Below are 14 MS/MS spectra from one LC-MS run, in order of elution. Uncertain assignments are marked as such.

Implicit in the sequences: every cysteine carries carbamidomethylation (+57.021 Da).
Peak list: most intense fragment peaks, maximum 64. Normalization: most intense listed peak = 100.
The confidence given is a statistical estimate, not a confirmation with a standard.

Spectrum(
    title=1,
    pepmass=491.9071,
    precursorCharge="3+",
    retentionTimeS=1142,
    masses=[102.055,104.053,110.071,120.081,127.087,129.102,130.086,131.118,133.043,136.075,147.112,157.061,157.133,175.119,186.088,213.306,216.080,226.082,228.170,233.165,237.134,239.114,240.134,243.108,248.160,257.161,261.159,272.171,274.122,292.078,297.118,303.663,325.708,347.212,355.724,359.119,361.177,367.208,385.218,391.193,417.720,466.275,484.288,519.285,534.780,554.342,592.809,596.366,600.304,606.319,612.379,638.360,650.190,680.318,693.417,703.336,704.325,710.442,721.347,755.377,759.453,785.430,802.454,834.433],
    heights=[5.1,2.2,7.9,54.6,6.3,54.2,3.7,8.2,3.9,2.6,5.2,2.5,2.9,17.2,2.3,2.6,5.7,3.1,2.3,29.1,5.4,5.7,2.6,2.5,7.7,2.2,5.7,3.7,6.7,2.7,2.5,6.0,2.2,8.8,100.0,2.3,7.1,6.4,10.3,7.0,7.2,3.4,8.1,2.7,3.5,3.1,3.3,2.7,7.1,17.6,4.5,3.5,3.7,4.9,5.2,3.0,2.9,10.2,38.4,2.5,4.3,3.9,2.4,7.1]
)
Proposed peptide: ICMNEDPGKRPR as its M+1 isotope
Chance of being right: 99%
Other possibilities: none
Chemical formula: C59H101N21O19S2
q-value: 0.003
Organism: Dreissena polymorpha
What each peak is: 175.119 y1+; 272.171 y2+; 710.442 y6+; 355.724 y6++; 534.780 y9++; 600.304 y10++; 680.318 y11++; 274.122 b2+; 596.366 y5-NH3+; 693.417 y6-NH3+; 347.212 y6-NH3++; 359.119 internal NED; 102.055 E immonium; 104.053 M immonium; 133.043 C(cam) immonium

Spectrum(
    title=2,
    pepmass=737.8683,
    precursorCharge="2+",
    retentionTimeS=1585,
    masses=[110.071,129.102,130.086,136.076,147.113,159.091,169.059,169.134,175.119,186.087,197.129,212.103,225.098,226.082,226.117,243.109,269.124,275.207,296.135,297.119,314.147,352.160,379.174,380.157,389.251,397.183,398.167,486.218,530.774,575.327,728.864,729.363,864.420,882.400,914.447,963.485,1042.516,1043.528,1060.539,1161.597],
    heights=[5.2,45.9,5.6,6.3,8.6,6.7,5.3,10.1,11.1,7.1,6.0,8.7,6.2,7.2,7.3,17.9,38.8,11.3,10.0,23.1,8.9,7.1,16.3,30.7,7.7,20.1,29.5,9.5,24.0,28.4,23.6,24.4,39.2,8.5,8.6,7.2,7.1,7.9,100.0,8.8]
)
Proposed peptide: unknown

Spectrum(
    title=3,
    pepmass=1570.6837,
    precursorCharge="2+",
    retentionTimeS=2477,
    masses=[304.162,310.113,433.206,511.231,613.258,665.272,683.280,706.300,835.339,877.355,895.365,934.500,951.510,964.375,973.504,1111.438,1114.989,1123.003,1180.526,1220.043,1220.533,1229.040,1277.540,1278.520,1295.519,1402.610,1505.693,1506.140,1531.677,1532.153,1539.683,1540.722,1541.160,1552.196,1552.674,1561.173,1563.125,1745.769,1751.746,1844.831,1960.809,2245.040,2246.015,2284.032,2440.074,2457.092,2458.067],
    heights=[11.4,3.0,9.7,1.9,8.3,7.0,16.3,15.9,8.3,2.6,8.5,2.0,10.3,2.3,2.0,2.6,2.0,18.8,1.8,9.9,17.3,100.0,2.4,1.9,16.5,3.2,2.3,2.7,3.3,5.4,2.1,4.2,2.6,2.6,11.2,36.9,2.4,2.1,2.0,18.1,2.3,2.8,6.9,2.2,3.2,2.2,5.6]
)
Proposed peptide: EMLHGDPDREDVTNQYKFEEGSEEER as its M+1 isotope
Chance of being right: 99%
Other possibilities: none
Chemical formula: C130H195N37O52S
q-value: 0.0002
What each peak is: 304.162 y2+; 433.206 y3+; 706.300 y6+; 835.339 y7+; 964.375 y8+; 1111.438 y9+; 1402.610 y11+; 1745.769 y14+; 1844.831 y15+; 2245.040 y18+; 1123.003 y18++; 2457.092 y20+; 1229.040 y20++; 511.231 b4+; 683.280 b6+; 895.365 b8+; 1180.526 b10+; 1295.519 b11+; 2440.074 y20-NH3+; 1220.043 y20-H2O++; 1220.533 y20-NH3++; 665.272 b6-H2O+; 877.355 b8-H2O+; 1277.540 b11-H2O+; 1278.520 b11-NH3+; 1561.173 parent-H2O++; 310.113 internal HGD; 613.258 internal PDRED

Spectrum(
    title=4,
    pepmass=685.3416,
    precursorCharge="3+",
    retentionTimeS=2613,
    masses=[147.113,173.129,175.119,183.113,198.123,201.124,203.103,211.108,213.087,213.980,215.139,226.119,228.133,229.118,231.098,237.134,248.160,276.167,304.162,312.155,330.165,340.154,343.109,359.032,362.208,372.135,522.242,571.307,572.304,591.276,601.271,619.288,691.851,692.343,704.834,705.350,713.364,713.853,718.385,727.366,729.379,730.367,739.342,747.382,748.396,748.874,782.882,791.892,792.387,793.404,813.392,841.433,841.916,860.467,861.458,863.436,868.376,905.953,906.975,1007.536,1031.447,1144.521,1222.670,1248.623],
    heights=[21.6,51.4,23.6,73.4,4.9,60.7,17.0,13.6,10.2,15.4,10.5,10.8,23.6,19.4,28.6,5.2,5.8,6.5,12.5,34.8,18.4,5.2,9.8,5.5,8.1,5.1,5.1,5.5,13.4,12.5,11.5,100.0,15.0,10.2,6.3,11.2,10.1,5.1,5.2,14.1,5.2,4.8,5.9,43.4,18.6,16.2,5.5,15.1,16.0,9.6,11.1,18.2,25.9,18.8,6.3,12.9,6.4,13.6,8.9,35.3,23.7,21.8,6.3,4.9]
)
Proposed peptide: no reliable match

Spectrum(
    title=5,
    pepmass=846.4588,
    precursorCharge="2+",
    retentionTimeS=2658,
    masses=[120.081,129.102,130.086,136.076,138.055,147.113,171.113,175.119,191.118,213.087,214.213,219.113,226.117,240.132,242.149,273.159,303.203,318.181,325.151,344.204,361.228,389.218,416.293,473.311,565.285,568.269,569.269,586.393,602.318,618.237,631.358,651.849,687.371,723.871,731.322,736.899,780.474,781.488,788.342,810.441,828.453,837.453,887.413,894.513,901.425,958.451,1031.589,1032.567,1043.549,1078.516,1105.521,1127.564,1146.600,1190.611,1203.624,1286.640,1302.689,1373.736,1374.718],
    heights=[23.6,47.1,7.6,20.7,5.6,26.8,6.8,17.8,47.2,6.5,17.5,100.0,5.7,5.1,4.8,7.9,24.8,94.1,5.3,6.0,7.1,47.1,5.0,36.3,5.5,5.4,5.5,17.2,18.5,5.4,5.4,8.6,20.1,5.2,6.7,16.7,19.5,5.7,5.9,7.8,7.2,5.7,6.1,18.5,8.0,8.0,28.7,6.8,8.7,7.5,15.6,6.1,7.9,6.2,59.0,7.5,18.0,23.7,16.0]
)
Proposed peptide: AFVAVGDHNGHIGLGVK as its M+1 isotope
Chance of being right: 99%
Other possibilities: none
Chemical formula: C76H119N23O21
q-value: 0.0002
Organism: Dreissena polymorpha
What each peak is: 147.113 y1+; 303.203 y3+; 416.293 y4+; 473.311 y5+; 586.393 y6+; 780.474 y8+; 894.513 y9+; 1031.589 y10+; 1146.600 y11+; 1203.624 y12+; 602.318 y12++; 1302.689 y13+; 651.849 y13++; 1373.736 y14+; 687.371 y14++; 736.899 y15++; 810.441 y16++; 219.113 b2+; 318.181 b3+; 389.218 b4+; 1105.521 b11+; 129.102 y1-H2O+; 130.086 y1-NH3+; 565.285 y11-NH3++; 191.118 a2+; 837.453 parent-NH3++; 171.113 internal VA; 120.081 F immonium

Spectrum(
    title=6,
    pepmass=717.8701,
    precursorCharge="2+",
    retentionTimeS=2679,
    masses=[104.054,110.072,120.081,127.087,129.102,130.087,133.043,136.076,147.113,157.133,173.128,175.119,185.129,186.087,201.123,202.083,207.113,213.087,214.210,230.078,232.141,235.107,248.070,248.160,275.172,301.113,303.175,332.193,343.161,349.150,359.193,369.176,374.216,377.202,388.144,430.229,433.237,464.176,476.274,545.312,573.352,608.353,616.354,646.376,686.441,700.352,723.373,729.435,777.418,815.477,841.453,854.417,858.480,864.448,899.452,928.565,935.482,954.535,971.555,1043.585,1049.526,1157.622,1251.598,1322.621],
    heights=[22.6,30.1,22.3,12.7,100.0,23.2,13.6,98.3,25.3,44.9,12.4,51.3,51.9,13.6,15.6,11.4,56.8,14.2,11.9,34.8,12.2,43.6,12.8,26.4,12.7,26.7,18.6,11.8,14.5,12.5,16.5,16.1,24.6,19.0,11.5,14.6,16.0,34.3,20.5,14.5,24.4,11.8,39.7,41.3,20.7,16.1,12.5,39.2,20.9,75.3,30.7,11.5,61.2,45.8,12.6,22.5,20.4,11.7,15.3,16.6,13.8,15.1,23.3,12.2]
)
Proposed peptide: YANDIEIAK(+43.01)AQR
Chance of being right: 90%
Other possibilities: none
Chemical formula: C61H99N19O21
Precursor mass error: -0.4 ppm
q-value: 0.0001
Organism: Dreissena polymorpha
What each peak is: 175.119 y1+; 303.175 y2+; 374.216 y3+; 545.312 y4+; 616.354 y5+; 729.435 y6+; 858.480 y7+; 971.555 y8+; 235.107 b2+; 349.150 b3+; 464.176 b4+; 841.453 y7-NH3+; 954.535 y8-NH3+; 207.113 a2+; 301.113 internal AND; 343.161 internal NDI; 136.076 Y immonium

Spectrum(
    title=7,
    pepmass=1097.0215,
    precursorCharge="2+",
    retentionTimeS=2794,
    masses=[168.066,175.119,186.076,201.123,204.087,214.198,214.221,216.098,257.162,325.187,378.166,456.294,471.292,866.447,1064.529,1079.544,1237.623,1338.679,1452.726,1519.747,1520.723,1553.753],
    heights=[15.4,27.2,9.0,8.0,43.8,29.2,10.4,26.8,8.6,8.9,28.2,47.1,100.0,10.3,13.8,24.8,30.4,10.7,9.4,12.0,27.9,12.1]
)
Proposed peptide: VYDFNTNTGTNVGTHDAPIR as its M+1 isotope
Chance of being right: 80%
Other possibilities: VYDFN(+0.98)TNTGTNVGTHDAPIR (10%)
The extra dalton could be deamidation or an isotope peak.
Organism: Dreissena polymorpha
What each peak is, assuming the first: 175.119 y1+; 456.294 y4+; 866.447 y8+; 1079.544 y10+; 1237.623 y12+; 1338.679 y13+; 1452.726 y14+; 1553.753 y15+; 378.166 b3+

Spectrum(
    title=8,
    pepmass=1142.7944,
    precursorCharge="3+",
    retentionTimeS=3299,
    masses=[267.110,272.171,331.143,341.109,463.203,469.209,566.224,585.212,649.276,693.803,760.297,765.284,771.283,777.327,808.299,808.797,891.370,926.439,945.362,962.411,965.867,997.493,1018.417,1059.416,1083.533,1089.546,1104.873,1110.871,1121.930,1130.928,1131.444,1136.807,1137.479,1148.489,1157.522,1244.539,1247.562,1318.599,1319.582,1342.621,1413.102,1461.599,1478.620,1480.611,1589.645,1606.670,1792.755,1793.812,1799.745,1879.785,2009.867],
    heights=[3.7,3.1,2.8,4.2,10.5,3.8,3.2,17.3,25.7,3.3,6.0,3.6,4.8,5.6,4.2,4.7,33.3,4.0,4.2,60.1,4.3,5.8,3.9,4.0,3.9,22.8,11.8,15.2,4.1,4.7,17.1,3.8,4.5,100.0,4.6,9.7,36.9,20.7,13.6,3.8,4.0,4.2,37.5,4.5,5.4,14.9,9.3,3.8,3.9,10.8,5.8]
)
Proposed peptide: QDDKDGECFNAHESWQCAVWANQGECQR as its M+1 isotope
Chance of being right: 55%
Other possibilities: QDDKDGECFN(+0.98)AHESWQCAVWANQGECQR (35%)
The extra dalton could be deamidation or an isotope peak.
What each peak is, assuming the first: 463.203 y3+; 649.276 y5+; 777.327 y6+; 891.370 y7+; 962.411 y8+; 1148.489 y9+; 1247.562 y10+; 1318.599 y11+; 1478.620 y12+; 1606.670 y13+; 1792.755 y14+; 1879.785 y15+; 760.297 y6-NH3+; 1131.444 y9-NH3+; 566.224 y9-NH3++; 1461.599 y12-NH3+; 1589.645 y13-NH3+; 341.109 b3-H2O+; 469.209 b4-H2O+; 585.212 b5-NH3+; 771.283 b7-NH3+; 765.284 b13-NH3++; 808.299 b14-H2O++; 808.797 b14-NH3++; 965.867 b16-NH3++; 1130.928 b19-NH3++; 1136.807 parent-NH3+++; 267.110 internal HE; 331.143 internal CAV

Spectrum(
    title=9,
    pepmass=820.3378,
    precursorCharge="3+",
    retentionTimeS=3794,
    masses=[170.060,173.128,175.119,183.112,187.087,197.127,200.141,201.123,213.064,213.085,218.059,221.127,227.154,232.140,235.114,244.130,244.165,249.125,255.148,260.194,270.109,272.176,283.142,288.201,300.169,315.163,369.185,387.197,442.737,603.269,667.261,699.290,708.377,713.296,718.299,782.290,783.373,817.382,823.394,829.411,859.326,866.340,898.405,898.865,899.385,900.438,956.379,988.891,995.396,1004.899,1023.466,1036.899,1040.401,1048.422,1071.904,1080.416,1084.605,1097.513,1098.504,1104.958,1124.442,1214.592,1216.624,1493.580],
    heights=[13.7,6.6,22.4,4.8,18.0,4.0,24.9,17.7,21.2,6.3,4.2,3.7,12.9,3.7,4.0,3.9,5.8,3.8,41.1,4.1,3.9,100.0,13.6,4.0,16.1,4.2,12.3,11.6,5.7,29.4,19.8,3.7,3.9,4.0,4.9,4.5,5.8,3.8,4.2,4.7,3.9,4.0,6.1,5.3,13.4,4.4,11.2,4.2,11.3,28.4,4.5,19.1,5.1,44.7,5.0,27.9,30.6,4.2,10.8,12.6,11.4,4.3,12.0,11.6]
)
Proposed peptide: WISPDEAAEHLENYDGCM(+15.99)AGR with a sodium ion in place of a proton (+21.982 Da); the site is not settled
Chance of being right: 40%
Other possibilities: none
What each peak is: 175.119 y1+; 232.140 y2+; 667.261 y6+; 782.290 y7+; 866.340 y15++; 1036.899 y18++; 1080.416 y19++; 300.169 b2+; 387.197 b3+; 995.396 y9-CH4SO+; 1124.442 y10-CH4SO+; 1004.899 y18-CH4SO++; 1048.422 y19-CH4SO++; 1071.904 y19-NH3++; 272.176 a2+

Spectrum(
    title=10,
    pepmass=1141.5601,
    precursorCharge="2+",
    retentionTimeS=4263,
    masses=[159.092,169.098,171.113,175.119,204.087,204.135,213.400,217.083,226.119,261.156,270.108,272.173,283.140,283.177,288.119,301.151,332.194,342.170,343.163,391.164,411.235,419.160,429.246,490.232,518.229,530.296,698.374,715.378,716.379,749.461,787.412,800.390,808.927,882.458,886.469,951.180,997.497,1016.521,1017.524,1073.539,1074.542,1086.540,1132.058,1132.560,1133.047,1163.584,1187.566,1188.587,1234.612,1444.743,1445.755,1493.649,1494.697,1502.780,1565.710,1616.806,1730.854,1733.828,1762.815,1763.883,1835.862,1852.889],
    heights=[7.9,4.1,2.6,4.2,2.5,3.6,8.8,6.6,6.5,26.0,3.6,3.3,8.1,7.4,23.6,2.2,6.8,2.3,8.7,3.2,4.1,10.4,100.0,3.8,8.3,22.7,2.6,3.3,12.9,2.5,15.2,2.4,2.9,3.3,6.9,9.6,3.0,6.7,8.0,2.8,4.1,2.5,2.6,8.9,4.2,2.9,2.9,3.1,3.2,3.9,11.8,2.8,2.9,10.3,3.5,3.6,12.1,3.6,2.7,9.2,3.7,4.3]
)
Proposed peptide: ATDMVFDGPGKFEVAWTPAGGK as its M+1 isotope
Chance of being right: 99%
Other possibilities: none
Chemical formula: C104H153N25O31S
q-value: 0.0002
Organism: Dreissena polymorpha
What each peak is: 204.135 y2+; 261.156 y3+; 332.194 y4+; 429.246 y5+; 530.296 y6+; 716.379 y7+; 787.412 y8+; 886.469 y9+; 1444.743 y14+; 1616.806 y16+; 1763.883 y17+; 997.497 y19++; 288.119 b3+; 419.160 b4+; 518.229 b5+; 1494.697 b14+; 800.390 y16-NH3++; 270.108 b3-H2O+; 391.164 a4+; 490.232 a5+; 1132.058 parent-H2O++; 169.098 internal PA; 171.113 internal VA; 217.083 internal TD; 226.119 internal PAG; 283.140 internal PAGG; 283.177 internal PGK; 159.092 W immonium; 1132.560 parent-H2O++ M+1; 1445.755 y14+ M+1

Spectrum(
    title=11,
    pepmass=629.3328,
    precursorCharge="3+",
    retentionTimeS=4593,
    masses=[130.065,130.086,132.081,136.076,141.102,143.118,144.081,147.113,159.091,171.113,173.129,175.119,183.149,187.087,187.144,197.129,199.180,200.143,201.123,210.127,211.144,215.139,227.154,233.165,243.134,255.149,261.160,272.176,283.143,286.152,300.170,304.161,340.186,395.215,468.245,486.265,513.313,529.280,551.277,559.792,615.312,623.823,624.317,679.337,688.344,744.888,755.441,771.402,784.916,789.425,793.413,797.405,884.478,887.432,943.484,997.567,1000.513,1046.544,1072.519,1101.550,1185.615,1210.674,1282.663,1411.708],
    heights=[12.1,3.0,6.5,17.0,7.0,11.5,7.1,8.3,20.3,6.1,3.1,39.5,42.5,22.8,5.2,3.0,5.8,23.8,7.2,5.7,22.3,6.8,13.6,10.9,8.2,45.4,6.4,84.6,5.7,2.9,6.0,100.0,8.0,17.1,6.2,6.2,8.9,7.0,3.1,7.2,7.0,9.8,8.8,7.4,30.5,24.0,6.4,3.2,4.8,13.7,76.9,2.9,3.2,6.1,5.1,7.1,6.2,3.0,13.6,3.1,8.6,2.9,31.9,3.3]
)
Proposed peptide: WIPLEQTLDTLRDER as its M+1 isotope
Chance of being right: 99%
Other possibilities: none
Chemical formula: C83H133N23O27
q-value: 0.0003
Organism: Dreissena polymorpha
What each peak is: 175.119 y1+; 304.161 y2+; 789.425 y6+; 395.215 y6++; 559.792 y9++; 623.823 y10++; 688.344 y11++; 744.888 y12++; 793.413 y13++; 529.280 y13+++; 300.170 b2+; 286.152 y2-H2O+; 1000.513 y8-NH3+; 1101.550 y9-NH3+; 551.277 y9-NH3++; 615.312 y10-NH3++; 679.337 y11-H2O++; 272.176 a2+; 183.149 internal IP-CO; 187.144 internal TL-CO; 197.129 internal TL-H2O; 211.144 internal IP; 215.139 internal TL; 243.134 internal LE; 340.186 internal PLE; 468.245 internal PLEQ; 486.265 internal DTLR; 159.091 W immonium

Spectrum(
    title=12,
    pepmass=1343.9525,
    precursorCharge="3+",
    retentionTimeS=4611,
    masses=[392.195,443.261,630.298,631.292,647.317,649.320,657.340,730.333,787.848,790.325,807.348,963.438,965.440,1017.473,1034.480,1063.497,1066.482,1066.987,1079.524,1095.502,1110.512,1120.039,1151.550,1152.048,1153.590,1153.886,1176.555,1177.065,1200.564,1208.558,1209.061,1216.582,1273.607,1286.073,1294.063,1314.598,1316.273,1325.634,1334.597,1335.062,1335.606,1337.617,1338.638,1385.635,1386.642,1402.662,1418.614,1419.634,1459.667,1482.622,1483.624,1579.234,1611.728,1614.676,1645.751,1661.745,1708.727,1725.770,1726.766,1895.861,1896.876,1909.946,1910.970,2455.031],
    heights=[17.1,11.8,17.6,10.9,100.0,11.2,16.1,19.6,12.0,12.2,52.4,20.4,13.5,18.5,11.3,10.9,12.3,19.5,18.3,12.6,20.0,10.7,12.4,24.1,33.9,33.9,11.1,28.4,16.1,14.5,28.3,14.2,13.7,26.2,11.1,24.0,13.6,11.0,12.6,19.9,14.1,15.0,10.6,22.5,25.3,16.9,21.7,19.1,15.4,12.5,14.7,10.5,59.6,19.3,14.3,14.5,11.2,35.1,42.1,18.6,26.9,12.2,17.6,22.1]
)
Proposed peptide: CVGDDIAWM(+15.99)RFDKDGVLHGIN(+0.98)PEAGFFGVCPGTNMK as its M+2 isotope
Chance of being right: 85%
Other possibilities: none
Chemical formula: C176H263N47O54S4
Organism: Dreissena polymorpha
What each peak is: 392.195 y3+; 647.317 y6+; 807.348 y7+; 963.438 y9+; 1110.512 y10+; 1314.598 y12+; 1385.635 y13+; 1611.728 y15+; 1726.766 y16+; 1896.876 y18+; 1017.473 y19++; 1152.048 y22++; 1273.607 y24++; 1482.622 b12+; 1725.770 b14+; 1066.482 b18++; 1151.550 b20++; 1209.061 b21++; 1459.667 b26++; 630.298 y6-NH3+; 790.325 y7-NH3+; 1418.614 b12-CH4SO+; 1661.745 b14-CH4SO+; 1708.727 b14-NH3+; 1200.564 b21-NH3++; 1337.617 parent-NH3+++; 1066.987 b18++ M+1; 1386.642 y13+ M+1; 1483.624 b12+ M+1

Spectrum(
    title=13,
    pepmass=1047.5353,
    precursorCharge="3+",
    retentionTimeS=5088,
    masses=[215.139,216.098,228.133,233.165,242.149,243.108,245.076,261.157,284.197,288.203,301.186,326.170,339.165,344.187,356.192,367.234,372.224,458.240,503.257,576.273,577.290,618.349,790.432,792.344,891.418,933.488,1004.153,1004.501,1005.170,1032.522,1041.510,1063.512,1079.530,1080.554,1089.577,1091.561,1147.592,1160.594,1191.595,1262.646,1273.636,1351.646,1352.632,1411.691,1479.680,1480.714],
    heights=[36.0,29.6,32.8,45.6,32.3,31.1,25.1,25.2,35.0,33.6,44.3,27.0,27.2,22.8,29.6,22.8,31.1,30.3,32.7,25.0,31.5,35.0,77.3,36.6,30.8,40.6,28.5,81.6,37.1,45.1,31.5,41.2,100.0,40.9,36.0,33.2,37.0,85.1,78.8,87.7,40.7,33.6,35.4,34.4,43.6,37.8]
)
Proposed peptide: VIETLFSQLSQQVSVQCQCLCLQTLR as its M+2 isotope
Chance of being right: 60%
Other possibilities: none
What each peak is: 288.203 y2+; 1191.595 y9+; 1479.680 y11+; 790.432 b7+; 372.224 y3-NH3+

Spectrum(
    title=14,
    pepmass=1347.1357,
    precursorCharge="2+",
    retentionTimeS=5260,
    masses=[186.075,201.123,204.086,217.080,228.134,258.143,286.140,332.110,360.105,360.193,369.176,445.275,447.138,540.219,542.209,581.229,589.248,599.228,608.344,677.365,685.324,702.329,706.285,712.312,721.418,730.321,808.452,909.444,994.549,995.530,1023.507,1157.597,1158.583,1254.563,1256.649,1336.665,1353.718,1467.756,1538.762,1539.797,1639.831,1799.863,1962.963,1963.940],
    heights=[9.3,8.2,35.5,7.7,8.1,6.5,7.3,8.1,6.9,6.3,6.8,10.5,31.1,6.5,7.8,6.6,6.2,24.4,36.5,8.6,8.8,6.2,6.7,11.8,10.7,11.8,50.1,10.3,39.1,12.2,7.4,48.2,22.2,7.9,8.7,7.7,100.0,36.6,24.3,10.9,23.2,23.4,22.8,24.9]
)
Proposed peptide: GLSEDDIYCTANPVYWSLYNALK as its M+1 isotope
Chance of being right: 99%
Other possibilities: none
Chemical formula: C122H178N28O39S
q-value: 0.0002
Organism: Dreissena polymorpha
What each peak is: 445.275 y4+; 608.344 y5+; 721.418 y6+; 808.452 y7+; 994.549 y8+; 1157.597 y9+; 1256.649 y10+; 1353.718 y11+; 677.365 y11++; 1467.756 y12+; 1538.762 y13+; 1639.831 y14+; 1799.863 y15+; 1962.963 y16+; 258.143 b3+; 730.321 b7+; 1336.665 y11-NH3+; 369.176 b4-H2O+; 599.228 b6-H2O+; 712.312 b7-H2O+; 702.329 a7+; 201.123 internal LS; 217.080 internal SE

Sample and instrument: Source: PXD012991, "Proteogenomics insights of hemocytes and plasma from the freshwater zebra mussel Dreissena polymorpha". Sample organism: Dreissena polymorpha. Proteogenomic study of zebra mussel hemolymph combining RNA-seq-derived protein databases with shotgun proteomics to discover immune proteins in hemocytes and plasma. Four hemolymph-derived protein samples were analysed. Protease used: trypsin. Mass spectrometer: Q Exactive.